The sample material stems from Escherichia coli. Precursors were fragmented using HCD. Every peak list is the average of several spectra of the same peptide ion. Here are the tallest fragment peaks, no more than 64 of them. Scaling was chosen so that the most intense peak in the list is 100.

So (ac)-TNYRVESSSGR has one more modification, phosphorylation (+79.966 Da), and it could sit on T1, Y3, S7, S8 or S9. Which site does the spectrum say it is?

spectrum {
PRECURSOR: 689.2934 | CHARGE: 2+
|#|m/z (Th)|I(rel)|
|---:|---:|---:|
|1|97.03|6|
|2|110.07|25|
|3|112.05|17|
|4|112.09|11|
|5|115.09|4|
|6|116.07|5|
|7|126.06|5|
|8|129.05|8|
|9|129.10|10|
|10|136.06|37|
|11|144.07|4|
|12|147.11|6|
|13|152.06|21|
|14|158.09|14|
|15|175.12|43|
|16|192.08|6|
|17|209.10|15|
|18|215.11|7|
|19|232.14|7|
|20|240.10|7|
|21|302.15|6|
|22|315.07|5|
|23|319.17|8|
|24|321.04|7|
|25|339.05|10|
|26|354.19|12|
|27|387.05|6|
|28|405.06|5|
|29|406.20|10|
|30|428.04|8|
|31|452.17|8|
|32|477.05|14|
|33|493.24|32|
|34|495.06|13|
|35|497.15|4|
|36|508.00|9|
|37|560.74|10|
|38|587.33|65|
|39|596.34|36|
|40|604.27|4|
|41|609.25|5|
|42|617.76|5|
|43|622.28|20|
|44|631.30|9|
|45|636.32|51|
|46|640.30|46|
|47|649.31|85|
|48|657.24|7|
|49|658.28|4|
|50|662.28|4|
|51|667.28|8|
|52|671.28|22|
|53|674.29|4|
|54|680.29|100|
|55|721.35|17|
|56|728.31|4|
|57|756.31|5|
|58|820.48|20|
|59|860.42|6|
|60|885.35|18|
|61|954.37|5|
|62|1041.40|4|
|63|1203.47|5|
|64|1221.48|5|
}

Position of the modification: Y3. Written out: (ac)-TNY(ph)RVESSSGR. The modification must be on Y3, not on T1, to fit b1 at 144.07, y9^2+ at 560.74 and y10^2+ at 617.76. Agreement with y5 at 493.24, y6 at 622.28 and b6 at 885.35 is found for Y3 but not for S7. Supporting ion data: y5 at 493.24, y6 at 622.28 and b6 at 885.35. Fit: Y3, not S8.

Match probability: 0.99
Ion assignments:
175.12	y1
232.14	y2
319.17	y3
406.20	y4
493.24	y5
622.28	y6
721.35	y7
560.74	y9^2+
617.76	y10^2+
144.07	b1
657.24	b4
756.31	b5
885.35	b6
1203.47	b10
158.09	y1-NH3
215.11	y2-NH3
302.15	y3-NH3
604.27	y6-H2O
860.42	y8-NH3
609.25	y10-NH3^2+
240.10	b2-H2O
954.37	b7-H2O
1041.40	b8-H2O
116.07	a1
728.31	a5
640.30	precursor-H3PO4^2+
680.29	precursor-H2O^2+
112.09	imm(R-NH3)